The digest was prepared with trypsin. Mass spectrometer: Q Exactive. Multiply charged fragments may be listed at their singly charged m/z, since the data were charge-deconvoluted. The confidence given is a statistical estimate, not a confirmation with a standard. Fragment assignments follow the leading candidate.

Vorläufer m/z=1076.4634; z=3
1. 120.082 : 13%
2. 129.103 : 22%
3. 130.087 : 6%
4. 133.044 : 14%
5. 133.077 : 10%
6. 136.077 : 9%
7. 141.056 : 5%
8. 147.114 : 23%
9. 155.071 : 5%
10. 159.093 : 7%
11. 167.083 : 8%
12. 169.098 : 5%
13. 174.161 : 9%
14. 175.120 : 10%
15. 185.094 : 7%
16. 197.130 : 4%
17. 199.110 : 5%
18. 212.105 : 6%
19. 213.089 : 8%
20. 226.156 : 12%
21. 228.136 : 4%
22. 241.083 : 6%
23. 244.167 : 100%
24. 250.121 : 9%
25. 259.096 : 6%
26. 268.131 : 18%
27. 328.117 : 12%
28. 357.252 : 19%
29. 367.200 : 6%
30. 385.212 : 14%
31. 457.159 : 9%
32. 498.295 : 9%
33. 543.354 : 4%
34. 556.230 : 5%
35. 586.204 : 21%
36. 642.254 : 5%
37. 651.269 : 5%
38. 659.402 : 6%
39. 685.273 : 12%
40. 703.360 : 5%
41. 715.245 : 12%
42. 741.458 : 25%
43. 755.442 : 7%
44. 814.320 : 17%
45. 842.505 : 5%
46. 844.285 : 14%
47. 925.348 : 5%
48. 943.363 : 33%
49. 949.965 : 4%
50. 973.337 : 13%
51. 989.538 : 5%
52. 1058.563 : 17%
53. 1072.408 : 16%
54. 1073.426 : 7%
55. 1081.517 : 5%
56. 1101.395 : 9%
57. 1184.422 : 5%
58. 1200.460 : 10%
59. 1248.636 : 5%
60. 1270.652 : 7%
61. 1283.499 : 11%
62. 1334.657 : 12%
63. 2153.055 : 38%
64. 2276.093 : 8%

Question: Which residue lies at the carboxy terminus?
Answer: K = lysine.

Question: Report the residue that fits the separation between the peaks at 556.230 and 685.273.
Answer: Peak-to-peak difference 129.043; matches glutamate (E), residue mass 129.043.

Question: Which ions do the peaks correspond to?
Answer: y2 = 244.167, b8 = 943.363, y7 = 741.458, y1 = 147.114, y1-H2O = 129.103, int PDDEE = 586.204, y3 = 357.252, b7 = 814.320, b9 = 1072.408, int PTSV = 385.212, Imm-C(cam) = 133.044, Imm-F = 120.082, y2-H2O = 226.156, b6 = 685.273, y12 = 1334.657, int PDDEEE = 715.245, int PDD = 328.117, b11-H2O = 1283.499, b10 = 1200.460, int PTSVI = 498.295, int PDDE = 457.159, int PD = 213.089, int PS-H2O = 167.083, int PS = 185.094, y1-NH3 = 130.087, int EE = 259.096, int EE-H2O = 241.083, b8-H2O = 925.348, int TP = 199.110, b5 = 556.230, y8 = 842.505, y9 = 989.538, b2 = 197.130, y5 = 543.354

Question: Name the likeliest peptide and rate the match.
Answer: {"VPDDEEEEEQTC(+57.02)PSTFSEEM(+15.99)TPTSVIPK": 0.98}

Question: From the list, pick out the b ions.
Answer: b2, b5, b6, b7, b8, b9 and b10.

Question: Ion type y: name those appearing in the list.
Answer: y1, y2, y3, y5, y7, y8, y9 and y12.

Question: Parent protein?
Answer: Phosphatase and actin regulator 4 (PHACTR4, Q8IZ21), residues 474 to 501.

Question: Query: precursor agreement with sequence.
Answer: The calculated m/z is 1076.4637, so the error is -0.3 ppm.